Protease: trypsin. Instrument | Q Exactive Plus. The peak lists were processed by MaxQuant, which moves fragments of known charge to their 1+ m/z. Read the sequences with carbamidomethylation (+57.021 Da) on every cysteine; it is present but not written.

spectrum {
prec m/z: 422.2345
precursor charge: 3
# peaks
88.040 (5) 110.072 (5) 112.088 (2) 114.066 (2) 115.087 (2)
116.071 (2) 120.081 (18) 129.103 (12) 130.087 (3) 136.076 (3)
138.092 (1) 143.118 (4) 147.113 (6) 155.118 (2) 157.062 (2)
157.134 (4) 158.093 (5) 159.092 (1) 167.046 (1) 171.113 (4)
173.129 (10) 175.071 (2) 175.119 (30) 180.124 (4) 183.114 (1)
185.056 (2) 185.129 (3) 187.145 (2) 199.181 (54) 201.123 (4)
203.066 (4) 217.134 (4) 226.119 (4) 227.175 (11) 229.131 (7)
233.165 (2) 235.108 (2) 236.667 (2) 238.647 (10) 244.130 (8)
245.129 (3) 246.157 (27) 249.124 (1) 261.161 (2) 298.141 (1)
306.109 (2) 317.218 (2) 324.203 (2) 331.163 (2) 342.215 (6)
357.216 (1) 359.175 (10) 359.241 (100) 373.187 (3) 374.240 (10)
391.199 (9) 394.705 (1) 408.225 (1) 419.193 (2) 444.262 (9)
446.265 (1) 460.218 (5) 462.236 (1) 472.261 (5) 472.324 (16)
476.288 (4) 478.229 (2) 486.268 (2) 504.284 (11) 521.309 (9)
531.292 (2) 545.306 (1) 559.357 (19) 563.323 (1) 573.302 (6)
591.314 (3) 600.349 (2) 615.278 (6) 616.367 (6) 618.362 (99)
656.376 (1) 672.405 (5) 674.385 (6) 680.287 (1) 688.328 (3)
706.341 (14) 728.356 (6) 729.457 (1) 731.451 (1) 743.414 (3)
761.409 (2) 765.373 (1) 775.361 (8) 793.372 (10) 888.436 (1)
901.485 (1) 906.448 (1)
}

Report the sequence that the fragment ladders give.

Precursor m/z 422.2345, charge 3+, neutral mass 1263.682 Da.

y ladder from the C-terminus, baseline water + proton = 19.018:
y1 175.119: +156.101 = R
y2 246.157: +71.038 = A
y3 359.241: +113.084 = L/I
y4 472.324: +113.083 = L/I
y5 559.357: +87.033 = S
y6 674.385: +115.028 = D
Last y -> MH+ (whole peptide): 590.30 = residues left unassigned

b ions in order from the N-terminus, measured from a proton (1.007):
b2 244.130: +243.123 = a gap (could be D + K, or R + S, in either order)
b3 391.199: +147.069 = F
b4 504.284: +113.085 = L/I
b5 591.314: +87.030 = S
b6 706.341: +115.027 = D
b7 793.372: +87.031 = S

Combined: <243.123>FLSDSLLAR. These steps give only the mass of each gap. Read L as L or I.

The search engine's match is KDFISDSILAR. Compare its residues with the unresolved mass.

KD accounts for the 243.123 gap (calc. 243.122).
Total: 1263.682 Da calculated, 1263.682 Da from the precursor.

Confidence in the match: 99%
Explained peaks:
  88.040 Imm-D
  112.088 Imm-R-NH3
  120.081 Imm-F
  157.134 int. LA-CO
  158.093 y1-NH3
  173.129 int. IS-CO
  175.071 int. SD-CO
  175.119 y1
  180.124 y3 2+
  183.114 int. IS-H2O
  185.056 int. SD-H2O
  185.129 int. LA
  199.181 int. IL-CO
  201.123 int. IS
  203.066 int. SD
  226.119 b2-H2O
  227.175 int. IL
  229.131 y2-NH3
  233.165 int. FI-CO
  236.667 y4 2+
  244.130 b2
  246.157 y2
  261.161 int. FI
  342.215 y3-NH3
  359.241 y3
  373.187 b3-H2O
  391.199 b3
  472.324 y4
  476.288 a4
  486.268 b4-H2O
  504.284 b4
  559.357 y5
  563.323 a5
  573.302 b5-H2O
  591.314 b5
  656.376 y6-H2O
  674.385 y6
  688.328 b6-H2O
  706.341 b6
  765.373 a7
  775.361 b7-H2O
  793.372 b7